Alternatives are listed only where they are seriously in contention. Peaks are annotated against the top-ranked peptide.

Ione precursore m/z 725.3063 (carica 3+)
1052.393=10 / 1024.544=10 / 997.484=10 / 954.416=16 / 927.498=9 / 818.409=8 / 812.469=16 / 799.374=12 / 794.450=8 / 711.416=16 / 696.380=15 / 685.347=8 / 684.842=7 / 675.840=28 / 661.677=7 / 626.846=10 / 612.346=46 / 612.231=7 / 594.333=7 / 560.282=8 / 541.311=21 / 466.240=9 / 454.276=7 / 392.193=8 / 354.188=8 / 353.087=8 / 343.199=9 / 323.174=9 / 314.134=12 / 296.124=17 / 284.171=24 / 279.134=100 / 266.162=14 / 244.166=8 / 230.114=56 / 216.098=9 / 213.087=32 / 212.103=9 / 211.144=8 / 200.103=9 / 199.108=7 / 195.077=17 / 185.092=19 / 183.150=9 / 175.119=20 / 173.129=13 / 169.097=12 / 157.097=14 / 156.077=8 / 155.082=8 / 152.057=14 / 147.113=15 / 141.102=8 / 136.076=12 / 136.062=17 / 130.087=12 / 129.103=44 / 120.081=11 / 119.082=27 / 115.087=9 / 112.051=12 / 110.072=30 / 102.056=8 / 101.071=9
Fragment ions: immonium Q 101.071, immonium H 110.072, y1-H2O 129.103, y1-NH3 130.087, y1 147.113, b2-H2O 212.103, b2-NH3 213.087, ASG internal 216.098, b2 230.114, y2-H2O 266.162, y2 284.171, PDT-H2O internal 296.124, PDT internal 314.134, b3 343.199, y4 454.276, y5 541.311, y6-H2O 594.333, y6 612.346, y7 711.416, y8-H2O 794.450, y8 812.469, y9 927.498, y10 1024.544, b9-H3PO4 1052.393
Hits: {"TQIKDS[Phospho]DS[Phospho]DPDTVASGLHK": 0.99}
Calculated mass: 2172.8977 Da
Precursor error: -0.3 ppm
Share of listed intensity explained: 45%
Bond coverage: 11 of 18
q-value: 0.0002
Protein's organism: Neurospora crassa

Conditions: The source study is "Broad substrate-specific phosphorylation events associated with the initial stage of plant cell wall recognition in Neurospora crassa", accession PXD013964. Sampled organism(s): Neurospora crassa. Conditions of this sample: strain: FGSC 2489; genotype: wild type; medium: Vogel's salts, pre-grown on 2% sucrose; treatment: D-galacturonic acid + L-rhamnose; dose: 1 mM each; time: 2 minute; extract: IMAC phosphopeptide enrichment. The enzyme used for digestion was trypsin. Acquisition instrument: Q Exactive.